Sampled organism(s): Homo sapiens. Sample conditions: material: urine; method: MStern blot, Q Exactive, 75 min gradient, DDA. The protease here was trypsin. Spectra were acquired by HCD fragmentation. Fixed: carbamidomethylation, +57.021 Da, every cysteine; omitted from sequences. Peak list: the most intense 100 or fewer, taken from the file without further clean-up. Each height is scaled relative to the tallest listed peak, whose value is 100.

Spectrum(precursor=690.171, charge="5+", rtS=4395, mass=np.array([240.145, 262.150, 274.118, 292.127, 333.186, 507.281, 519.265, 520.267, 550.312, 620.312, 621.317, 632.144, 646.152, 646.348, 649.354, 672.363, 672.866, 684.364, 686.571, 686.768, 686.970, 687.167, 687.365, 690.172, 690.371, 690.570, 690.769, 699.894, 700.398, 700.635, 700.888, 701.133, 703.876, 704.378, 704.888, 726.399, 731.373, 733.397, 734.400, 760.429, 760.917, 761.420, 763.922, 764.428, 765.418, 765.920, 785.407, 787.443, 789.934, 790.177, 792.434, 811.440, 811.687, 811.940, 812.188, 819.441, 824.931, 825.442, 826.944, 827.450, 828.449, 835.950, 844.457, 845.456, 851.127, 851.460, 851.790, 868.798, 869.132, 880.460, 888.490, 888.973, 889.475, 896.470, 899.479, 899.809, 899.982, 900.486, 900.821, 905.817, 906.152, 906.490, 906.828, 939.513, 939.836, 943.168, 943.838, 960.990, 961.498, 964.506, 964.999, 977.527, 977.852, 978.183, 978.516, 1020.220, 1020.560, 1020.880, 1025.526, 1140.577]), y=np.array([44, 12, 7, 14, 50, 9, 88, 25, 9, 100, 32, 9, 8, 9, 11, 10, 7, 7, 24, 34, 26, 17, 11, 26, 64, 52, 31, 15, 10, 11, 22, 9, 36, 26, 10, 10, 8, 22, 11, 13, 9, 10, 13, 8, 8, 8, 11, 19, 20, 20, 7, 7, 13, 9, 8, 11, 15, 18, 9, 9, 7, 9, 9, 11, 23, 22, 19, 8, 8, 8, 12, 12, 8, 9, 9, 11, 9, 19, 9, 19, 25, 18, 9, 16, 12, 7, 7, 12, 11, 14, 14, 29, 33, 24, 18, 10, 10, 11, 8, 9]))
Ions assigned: y2 at 262.150, y3 at 333.186, y4 at 519.265, y5 at 620.312, y6 at 733.397, y7 at 896.470, y11²⁺ at 703.876, y12²⁺ at 760.429, y12³⁺ at 507.281, y13²⁺ at 824.931, y14²⁺ at 888.973, y16²⁺ at 960.990, y24³⁺ at 977.527, y25³⁺ at 1020.220, y27⁵⁺ at 649.354, b3 at 292.127, b7 at 731.373, b8 at 844.457, b10²⁺ at 550.312, b12²⁺ at 699.894, b13²⁺ at 763.922, b14²⁺ at 792.434, b15²⁺ at 835.950, b17²⁺ at 964.506, b20³⁺ at 765.418, b22³⁺ at 851.127, b24³⁺ at 943.168, y10-H2O²⁺ at 646.348, y14-NH3²⁺ at 880.460, b3-H2O at 274.118, b15-H2O²⁺ at 826.944, precursor-H2O⁵⁺ at 686.571, precursor-NH3⁵⁺ at 686.768, precursor⁵⁺ at 690.172, int PREKYL at 787.443, y4 iso1 at 520.267, y5 iso1 at 621.317, precursor-NH3⁵⁺ iso1 at 686.970, precursor-NH3⁵⁺ iso2 at 687.167, precursor-NH3⁵⁺ iso3 at 687.365, precursor⁵⁺ iso1 at 690.371, precursor⁵⁺ iso2 at 690.570, precursor⁵⁺ iso3 at 690.769, b12²⁺ iso1 at 700.398, y11²⁺ iso1 at 704.378, y6 iso1 at 734.400, b13²⁺ iso1 at 764.428, b15-H2O²⁺ iso1 at 827.450, b22³⁺ iso1 at 851.460, b22³⁺ iso2 at 851.790, y14²⁺ iso1 at 889.475, y16²⁺ iso1 at 961.498, b17²⁺ iso1 at 964.999, y25³⁺ iso1 at 1020.560
Best hit: GFSPKDVLVRWLQGSQELPREKYLTWASR
Posterior probability: 0.99
Mods: none | Molecular formula: C158H244N44O43 | Matched intensity: 65% | Residues whose order the peaks leave open: G1-F2, D6-V7, V9-R10, W11-L12, P19-R20, E21-K22, S28-R29